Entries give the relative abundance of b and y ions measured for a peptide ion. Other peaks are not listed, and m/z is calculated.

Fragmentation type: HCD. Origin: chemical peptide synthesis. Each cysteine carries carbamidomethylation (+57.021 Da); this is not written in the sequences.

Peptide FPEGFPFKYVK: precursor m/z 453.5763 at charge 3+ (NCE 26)
147.113 <125> [y1+]
245.128 <75> [b2+]
246.181 <37> [y2+]
391.234 <137> [y6++]
409.245 <75> [y3+]
431.193 <137> [b4+]
464.768 <50> [y7++]
493.279 <50> [y8++]
537.340 <87> [y4+]
557.800 <300> [y9++]
578.261 <87> [b5+]
606.327 <999> [y10++]
684.408 <75> [y5+]
781.461 <237> [y6+]
985.551 <137> [y8+]

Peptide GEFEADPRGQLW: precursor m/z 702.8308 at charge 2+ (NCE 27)
187.071 <130> [b2+]
205.097 <190> [y1+]
318.181 <120> [y2+]
334.140 <150> [b3+]
463.182 <150> [b4+]
534.219 <50> [b5+]
536.265 <10> [y9++]
544.244 <20> [b10++]
600.786 <60> [b11++]
609.799 <110> [y10++]
649.246 <50> [b6+]
659.362 <20> [y5+]
756.415 <999> [y6+]
871.442 <220> [y7+]
902.400 <30> [b8+]
942.479 <330> [y8+]
959.422 <10> [b9+]
1071.522 <210> [y9+]
1087.480 <160> [b10+]
1200.564 <180> [b11+]
1218.590 <80> [y10+]

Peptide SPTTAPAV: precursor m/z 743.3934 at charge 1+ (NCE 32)
185.092 <150> [b2+]
189.123 <50> [y2+]
286.140 <90> [b3+]
286.176 <999> [y3+]
357.213 <190> [y4+]
387.187 <200> [b4+]
458.225 <440> [b5+]
555.277 <20> [b6+]
626.314 <30> [b7+]
656.361 <10> [y7+]

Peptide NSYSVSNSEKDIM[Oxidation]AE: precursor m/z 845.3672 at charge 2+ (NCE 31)
148.060 <300> [y1+]
202.082 <969> [b2+]
219.098 <380> [y2+]
365.146 <999> [b3+]
366.133 <579> [y3+]
452.178 <390> [b4+]
479.217 <50> [y4+]
551.246 <70> [b5+]
606.262 <130> [b11++]
638.278 <40> [b6+]
722.339 <310> [y6+]
736.322 <40> [b13++]
851.382 <140> [y7+]
938.414 <250> [y8+]
1052.456 <210> [y9+]
1139.489 <759> [y10+]
1211.517 <320> [b11+]
1238.557 <200> [y11+]
1324.602 <170> [b12+]
1325.589 <460> [y12+]
1471.637 <40> [b13+]
1488.652 <40> [y13+]

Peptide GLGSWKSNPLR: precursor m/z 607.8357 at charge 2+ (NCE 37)
171.113 <280> [b2+]
175.119 <280> [y1+]
228.134 <120> [b3+]
288.203 <20> [y2+]
315.174 <80> [b6++]
357.716 <90> [y6++]
385.256 <220> [y3+]
450.756 <70> [y7++]
494.272 <60> [y8++]
499.299 <150> [y4+]
522.783 <170> [y9++]
579.325 <50> [y10++]
586.331 <999> [y5+]
714.426 <769> [y6+]
716.373 <10> [b7+]
830.416 <30> [b8+]
900.505 <320> [y7+]
987.537 <110> [y8+]
1044.558 <390> [y9+]

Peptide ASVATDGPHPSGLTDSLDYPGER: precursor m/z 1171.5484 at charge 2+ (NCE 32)
175.119 <100> [y1+]
329.182 <30> [b4+]
458.236 <300> [y4+]
621.299 <999> [y5+]
736.326 <30> [y6+]
753.857 <60> [y14++]
822.387 <140> [y15++]
836.390 <480> [b9+]
870.913 <100> [y16++]
899.424 <869> [y17++]
936.442 <350> [y8+]
956.937 <70> [y18++]
1007.461 <130> [y19++]
1020.474 <20> [b11+]
1042.980 <140> [y20++]
1051.469 <20> [y9+]
1092.514 <70> [y21++]
1152.517 <110> [y10+]
1190.580 <30> [b13+]
1322.622 <110> [y12+]
1406.655 <100> [b15+]
1409.654 <60> [y13+]
1506.707 <779> [y14+]
1721.798 <180> [b18+]
1797.840 <20> [y17+]

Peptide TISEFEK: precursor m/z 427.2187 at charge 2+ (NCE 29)
147.113 <90> [y1+]
215.139 <120> [b2+]
276.155 <120> [y2+]
423.224 <230> [y3+]
552.266 <40> [y4+]
639.298 <999> [y5+]
752.383 <60> [y6+]

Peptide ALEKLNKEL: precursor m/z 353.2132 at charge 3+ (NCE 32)
132.102 <999> [y1+]
185.128 <260> [b2+]
261.145 <50> [y2+]
372.734 <310> [y6++]
389.239 <559> [y3+]
437.256 <170> [y7++]
493.798 <30> [y8++]
503.282 <460> [y4+]
616.366 <400> [y5+]
744.461 <300> [y6+]
873.504 <100> [y7+]

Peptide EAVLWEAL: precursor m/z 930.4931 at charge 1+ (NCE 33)
132.102 <60> [y1+]
201.087 <450> [b2+]
203.139 <50> [y2+]
300.155 <999> [b3+]
332.182 <50> [y3+]
413.239 <330> [b4+]
518.261 <100> [y4+]
599.319 <250> [b5+]
631.345 <40> [y5+]
728.361 <170> [b6+]
799.398 <80> [b7+]

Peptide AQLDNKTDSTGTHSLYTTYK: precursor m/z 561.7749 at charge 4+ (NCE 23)
200.103 <240> [b2+]
313.187 <30> [b3+]
428.214 <10> [b4+]
443.717 <10> [b8++]
506.759 <10> [y8++]
557.282 <50> [y9++]
568.281 <10> [y15+++]
585.793 <30> [y10++]
606.295 <110> [y16+++]
636.317 <20> [y11++]
644.638 <220> [y17+++]
645.641 <20> [b18+++]
670.352 <10> [b6+]
675.335 <10> [y5+]
679.833 <50> [y12++]
682.332 <999> [y18+++]
725.018 <40> [y19+++]
737.346 <40> [y13++]
787.870 <30> [y14++]
875.451 <20> [y7+]

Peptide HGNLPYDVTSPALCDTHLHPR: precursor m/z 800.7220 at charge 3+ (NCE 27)
175.119 <100> [y1+]
195.088 <450> [b2+]
272.172 <699> [y2+]
309.131 <300> [b3+]
380.714 <150> [y6++]
399.182 <200> [b7++]
409.231 <400> [y3+]
422.215 <699> [b4+]
448.717 <100> [b8++]
499.241 <100> [b9++]
518.243 <100> [y8++]
522.315 <150> [y4+]
574.785 <100> [y9++]
658.830 <599> [y11++]
702.346 <150> [y12++]
797.358 <300> [b7+]
875.448 <200> [y7+]
896.426 <250> [b8+]
989.976 <999> [y17++]
997.474 <200> [b9+]
1035.479 <400> [y8+]
1064.997 <200> [b19++]
1084.506 <300> [b10+]
1103.539 <100> [y19++]
1132.050 <150> [y20++]
1148.563 <250> [y9+]
1252.596 <200> [b12+]
1316.653 <400> [y11+]
1403.685 <150> [y12+]
1504.733 <150> [y13+]